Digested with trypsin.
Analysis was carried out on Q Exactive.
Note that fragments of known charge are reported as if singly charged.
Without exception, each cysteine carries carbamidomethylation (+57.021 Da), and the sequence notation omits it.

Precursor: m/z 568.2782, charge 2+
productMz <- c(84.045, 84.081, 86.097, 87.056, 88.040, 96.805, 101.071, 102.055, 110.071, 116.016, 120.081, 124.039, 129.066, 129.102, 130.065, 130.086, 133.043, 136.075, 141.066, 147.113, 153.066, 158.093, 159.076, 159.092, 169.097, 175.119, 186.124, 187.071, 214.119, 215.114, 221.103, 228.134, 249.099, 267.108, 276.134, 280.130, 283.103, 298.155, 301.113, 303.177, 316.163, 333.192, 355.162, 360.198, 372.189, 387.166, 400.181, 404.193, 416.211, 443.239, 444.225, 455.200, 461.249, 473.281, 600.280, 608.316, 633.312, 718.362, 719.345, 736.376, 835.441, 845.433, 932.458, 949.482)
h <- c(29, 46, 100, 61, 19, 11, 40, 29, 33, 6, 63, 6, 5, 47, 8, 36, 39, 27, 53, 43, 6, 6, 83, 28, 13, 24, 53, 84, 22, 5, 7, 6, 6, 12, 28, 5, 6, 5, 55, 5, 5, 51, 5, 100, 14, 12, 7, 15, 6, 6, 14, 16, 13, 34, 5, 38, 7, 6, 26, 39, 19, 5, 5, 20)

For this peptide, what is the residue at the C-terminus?
K = lysine.

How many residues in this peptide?
9 amino acid residues.

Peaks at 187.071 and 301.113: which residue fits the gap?
The residue matching the gap of 114.042 is asparagine (N), residue mass 114.043.

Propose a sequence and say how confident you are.
GENVQFQWK (99%)

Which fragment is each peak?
[(147.11, "y1"), (333.19, "y2"), (461.25, "y3"), (608.32, "y4"), (736.38, "y5"), (835.44, "y6"), (949.48, "y7"), (187.07, "b2"), (301.11, "b3"), (400.18, "b4"), (129.10, "y1-H2O"), (130.09, "y1-NH3"), (316.16, "y2-NH3"), (443.24, "y3-H2O"), (444.23, "y3-NH3"), (719.35, "y5-NH3"), (932.46, "y7-NH3"), (283.10, "b3-H2O"), (159.08, "a2"), (372.19, "a4"), (404.19, "int. QFQ"), (84.05, "imm. E-H2O"), (84.08, "imm. K-NH3"), (87.06, "imm. N"), (101.07, "imm. Q"), (102.06, "imm. E"), (120.08, "imm. F"), (159.09, "imm. W")]

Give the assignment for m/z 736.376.
Ion: y5. m/z: 736.376. Corresponds to the last 5 residues (QFQWK), charge 1+.

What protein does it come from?
Reelin (RELN, P78509), residues 321 to 329.